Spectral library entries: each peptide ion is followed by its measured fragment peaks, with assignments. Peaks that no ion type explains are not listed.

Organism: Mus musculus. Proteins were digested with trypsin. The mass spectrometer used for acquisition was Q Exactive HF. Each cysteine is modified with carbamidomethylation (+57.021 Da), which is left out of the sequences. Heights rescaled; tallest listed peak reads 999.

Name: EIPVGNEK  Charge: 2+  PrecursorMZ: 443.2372
70.066 641 imm P
72.081 56 imm V
84.045 25 imm E-H2O
84.081 80 imm K-NH3
86.097 315 imm L/I
102.055 56 a1
129.102 118 y1-H2O
130.087 71 y1-NH3
147.113 115 y1
157.097 25 int. VG
169.134 445 int. PV-CO
197.128 369 int. PV
215.139 999 a2
225.123 29 b2-H2O
243.135 55 b2
258.146 35 y2-H2O
276.156 36 y2
368.192 64 int. PVGN
390.199 25 y3
447.220 657 y4
546.288 469 y5
626.314 27 y6-NH3
643.341 938 y6
Reliability: 0.99

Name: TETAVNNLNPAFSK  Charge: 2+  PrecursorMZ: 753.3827
120.081 70 imm F
129.102 149 y1-H2O
130.086 58 y1-NH3
145.097 79 int. TA-CO
147.113 91 y1
169.097 118 int. PA
173.092 172 int. TA
203.103 344 a2
212.102 57 int. NP
213.086 70 b2-H2O
229.093 69 int. NN
231.098 507 b2
234.145 211 y2
283.141 59 int. NPA
314.134 329 b3-H2O
316.167 79 int. PAF
332.145 181 b3
342.177 70 int. NNL
381.214 225 y3
385.172 289 b4-H2O
403.187 132 b4
452.253 69 y4
531.293 91 y5-H2O
549.303 999 y5
663.347 317 y6
776.431 166 y7
890.472 110 y8
987.493 106 y9-NH3
1004.517 444 y9
1103.583 227 y10
1174.627 59 y11
1275.659 58 y12
Reliability: 0.99